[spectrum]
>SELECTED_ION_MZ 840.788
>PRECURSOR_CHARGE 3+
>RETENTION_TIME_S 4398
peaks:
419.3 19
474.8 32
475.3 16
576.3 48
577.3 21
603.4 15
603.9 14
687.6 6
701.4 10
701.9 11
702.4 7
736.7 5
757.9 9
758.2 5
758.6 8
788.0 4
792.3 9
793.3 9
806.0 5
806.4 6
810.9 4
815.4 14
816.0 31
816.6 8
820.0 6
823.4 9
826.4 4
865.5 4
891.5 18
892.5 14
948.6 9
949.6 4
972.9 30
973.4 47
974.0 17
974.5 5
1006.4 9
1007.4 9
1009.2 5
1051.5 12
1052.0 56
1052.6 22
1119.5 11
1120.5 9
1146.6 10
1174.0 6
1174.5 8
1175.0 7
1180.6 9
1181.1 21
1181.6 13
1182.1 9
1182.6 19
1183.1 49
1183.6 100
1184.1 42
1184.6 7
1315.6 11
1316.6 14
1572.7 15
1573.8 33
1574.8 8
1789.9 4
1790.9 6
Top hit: [TMTpro]-NPK[TMTpro]PC[Carbamidomethyl]PVLDVTDAGSWR
Estimated probability: 99%
Theoretical neutral mass: 2519.3452 Da
Intensity explained: 38%
Bond coverage: 9 of 16
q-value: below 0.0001
Protein match: Putative hydro-lyase KY5_1148 (KY5_1148, A0A291Q3U9)
Protein's organism: Streptomyces formicae
Measured neutral mass: 2519.342 Da
Residues the ladder does not order: P2-K3, P4-C5, P6-V7, T11-D12, A13-W16
Assignments:
- 419.3: b1
- 474.8: b3++
- 576.3: y5
- 577.3: y5 isotope
- 603.4: b5++
- 701.4: b7++ or y16+++
- 757.9: b8++
- 792.3: y7
- 806.4: b9-H2O++
- 815.4: b9++
- 865.5: b10++
- 891.5: y8
- 948.6: b3
- 949.6: b3 isotope
- 973.4: b12++
- 1006.4: y9
- 1052.0: y16++
- 1119.5: y10
- 1120.5: y10 isotope
- 1174.0: b16++
- 1315.6: y12
- 1572.7: y14

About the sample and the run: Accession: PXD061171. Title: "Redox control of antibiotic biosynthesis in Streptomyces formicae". Sample organism: Streptomyces formicae. Sample details: material: whole-cell biomass; medium: SFM agar; time: 5 days growth. The protease here was trypsin. Fragmentation: CID; instrument: Orbitrap Eclipse. Low-resolution MS/MS; allow 0.5 m/z on fragment masses.